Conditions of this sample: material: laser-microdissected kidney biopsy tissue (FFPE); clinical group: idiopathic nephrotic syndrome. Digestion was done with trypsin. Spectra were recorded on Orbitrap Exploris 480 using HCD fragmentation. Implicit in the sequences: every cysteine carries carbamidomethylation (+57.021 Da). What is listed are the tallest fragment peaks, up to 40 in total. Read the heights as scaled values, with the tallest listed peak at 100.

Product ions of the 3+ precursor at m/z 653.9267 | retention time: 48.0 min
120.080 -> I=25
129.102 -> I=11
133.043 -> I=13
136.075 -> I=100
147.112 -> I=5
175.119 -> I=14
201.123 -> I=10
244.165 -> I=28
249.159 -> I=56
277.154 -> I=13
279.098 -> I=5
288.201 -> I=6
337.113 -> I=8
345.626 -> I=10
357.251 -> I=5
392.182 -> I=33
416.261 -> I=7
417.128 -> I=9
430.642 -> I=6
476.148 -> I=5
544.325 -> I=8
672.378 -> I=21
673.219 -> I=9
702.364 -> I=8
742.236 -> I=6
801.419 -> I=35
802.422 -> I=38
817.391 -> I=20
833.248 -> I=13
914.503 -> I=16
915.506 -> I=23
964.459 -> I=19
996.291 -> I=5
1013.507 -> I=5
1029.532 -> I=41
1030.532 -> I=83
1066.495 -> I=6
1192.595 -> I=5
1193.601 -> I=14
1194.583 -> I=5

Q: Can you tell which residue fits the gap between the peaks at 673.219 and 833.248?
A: The spacing comes out at 160.029. That corresponds to cysteine (C) with carbamidomethylation, residue mass 160.031.

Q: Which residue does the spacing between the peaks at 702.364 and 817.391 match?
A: With a residue mass of 115.027, aspartate (D) matches the gap of 115.027.

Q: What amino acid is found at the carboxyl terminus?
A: K, lysine.

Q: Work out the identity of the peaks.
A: y1 +K 147.11, y2 +P 244.17, y3 +L 357.25, y6 +ETD 702.36, y7 +D 817.39, y8 +F 964.46, b6 673.22, b6(2+) 337.11, b7 +C 833.25, b7(2+) 417.13, y1-H2O 129.10, a1 133.04, immonium F 120.08, immonium Y 136.08

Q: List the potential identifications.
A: CM(ox)HGGNCYFDETDLPK
Chance of being right: 99%
Probably mixed in: LYDIEQQQIR, 2+, precursor 653.34. Ions: y1 175.12, b2 277.15, y2 288.20, b3 392.18, y3 416.26, y5 672.38, y6 801.42, y7 914.50, y8 1029.53, y9 1192.60